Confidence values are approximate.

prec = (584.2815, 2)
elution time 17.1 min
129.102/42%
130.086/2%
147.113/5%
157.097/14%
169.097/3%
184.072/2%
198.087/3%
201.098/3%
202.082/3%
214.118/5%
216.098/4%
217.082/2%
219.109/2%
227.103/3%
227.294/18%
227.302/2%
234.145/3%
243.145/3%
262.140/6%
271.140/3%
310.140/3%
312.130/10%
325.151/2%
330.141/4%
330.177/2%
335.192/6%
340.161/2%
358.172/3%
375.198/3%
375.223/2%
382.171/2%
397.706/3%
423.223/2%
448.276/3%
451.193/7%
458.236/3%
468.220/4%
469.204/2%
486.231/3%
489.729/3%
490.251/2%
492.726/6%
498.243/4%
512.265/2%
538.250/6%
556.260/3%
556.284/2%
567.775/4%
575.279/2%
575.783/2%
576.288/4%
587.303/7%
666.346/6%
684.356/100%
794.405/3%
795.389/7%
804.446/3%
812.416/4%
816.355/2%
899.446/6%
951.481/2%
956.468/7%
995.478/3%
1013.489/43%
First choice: TDM(ox)DQIITSK
Chance of being right: 0.90
Chemical formula: C47H82N12O20S
Bond coverage: 6 of 9
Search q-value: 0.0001
Protein: Protein Niban 2 (NIBAN2, Q96TA1)
Organism: Homo sapiens
Residues the ladder does not order: T1-D2, D4-I6
Peak identities: y1-H2O 129.10 | y3 335.19 | y1 147.11 | y2 234.15 | y4 448.28 | y7 804.45 | b2 217.08 | precursor-H2O^2 13C 575.78 | precursor-H2O^2 575.28 | y1-NH3 130.09 | y8 951.48

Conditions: Organism(s): Homo sapiens. For digestion, trypsin was used. Fragmentation was carried out by HCD, with Orbitrap Exploris 480 as the instrument.